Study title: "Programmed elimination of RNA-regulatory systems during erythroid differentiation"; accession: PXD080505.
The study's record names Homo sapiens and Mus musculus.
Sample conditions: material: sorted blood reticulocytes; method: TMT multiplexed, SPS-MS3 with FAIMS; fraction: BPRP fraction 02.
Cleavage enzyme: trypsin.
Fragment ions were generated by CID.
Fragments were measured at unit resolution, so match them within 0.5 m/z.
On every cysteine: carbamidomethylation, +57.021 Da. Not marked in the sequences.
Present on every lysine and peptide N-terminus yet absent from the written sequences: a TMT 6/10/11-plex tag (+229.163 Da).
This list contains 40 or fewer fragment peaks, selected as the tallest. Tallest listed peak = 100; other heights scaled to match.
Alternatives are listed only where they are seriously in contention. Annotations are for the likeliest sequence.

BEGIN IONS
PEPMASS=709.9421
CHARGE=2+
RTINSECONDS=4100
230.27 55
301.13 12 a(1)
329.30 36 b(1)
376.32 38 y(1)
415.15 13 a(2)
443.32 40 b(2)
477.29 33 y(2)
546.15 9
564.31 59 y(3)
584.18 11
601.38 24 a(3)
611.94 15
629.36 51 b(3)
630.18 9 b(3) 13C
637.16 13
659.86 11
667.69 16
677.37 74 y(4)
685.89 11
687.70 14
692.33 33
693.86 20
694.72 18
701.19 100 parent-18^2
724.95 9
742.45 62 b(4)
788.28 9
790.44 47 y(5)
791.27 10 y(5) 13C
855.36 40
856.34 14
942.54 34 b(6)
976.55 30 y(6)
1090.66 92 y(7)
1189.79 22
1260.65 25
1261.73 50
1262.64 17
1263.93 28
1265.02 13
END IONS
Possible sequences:
* VNWLLSTK (confidence 99%)
Calculated monoisotopic mass: 1417.8699 Da; Precursor error: -0.2 ppm; Intensity explained: 63%; Bond coverage: 7 of 7; Organism: Mus musculus; Neutral mass: 1417.870 Da; Order not shown by the fragments: none